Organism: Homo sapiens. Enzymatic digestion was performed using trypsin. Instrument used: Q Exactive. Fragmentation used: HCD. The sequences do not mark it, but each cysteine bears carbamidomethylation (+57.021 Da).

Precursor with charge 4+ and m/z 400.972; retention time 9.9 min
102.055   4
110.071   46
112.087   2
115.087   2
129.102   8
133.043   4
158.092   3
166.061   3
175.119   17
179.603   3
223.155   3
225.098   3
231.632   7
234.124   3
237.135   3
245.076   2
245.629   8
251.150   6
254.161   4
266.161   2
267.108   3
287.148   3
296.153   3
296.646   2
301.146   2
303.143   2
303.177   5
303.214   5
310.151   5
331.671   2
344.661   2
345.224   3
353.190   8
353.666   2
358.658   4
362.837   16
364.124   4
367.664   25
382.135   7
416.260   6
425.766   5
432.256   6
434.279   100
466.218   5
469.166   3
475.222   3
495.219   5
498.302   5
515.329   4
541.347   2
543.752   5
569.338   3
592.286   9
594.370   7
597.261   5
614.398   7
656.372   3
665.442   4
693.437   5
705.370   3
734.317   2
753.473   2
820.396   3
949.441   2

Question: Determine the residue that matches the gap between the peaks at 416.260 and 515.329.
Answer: With a residue mass of 99.068, valine (V) matches the gap of 99.069.

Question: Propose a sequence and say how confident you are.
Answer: HKSHEDPRVVAAVR
Certainty: 99%

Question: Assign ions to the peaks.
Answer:
y1	175.119
y3	345.224
y4	416.260
y5	515.329
y6	614.398
y8(2+)	434.279
b2	266.161
b3	353.190
b4(2+)	245.629
b5(2+)	310.151
b6	734.317
b6(2+)	367.664
y1-NH3	158.092
y5-NH3	498.302
y7-NH3	753.473
y8-NH3(2+)	425.766
b5-H2O(2+)	301.146
b6-H2O(2+)	358.658
b13-NH3(2+)	705.370
internal-SH	225.098
internal-ED	245.076
internal-PR	254.161
internal-HE	267.108
internal-HED-H2O	364.124
internal-HED	382.135
internal-SHED	469.166
internal-PRVVAA	594.370
immonium E	102.055
immonium H	110.071
immonium R-NH3	112.087
Probable second peptide in the scan: LHEDLCEKR (3+, m/z 400.53): b2 251.150, y2 303.214, y3 432.256, b4 495.219, y4 592.286, y6 820.396, y7 949.441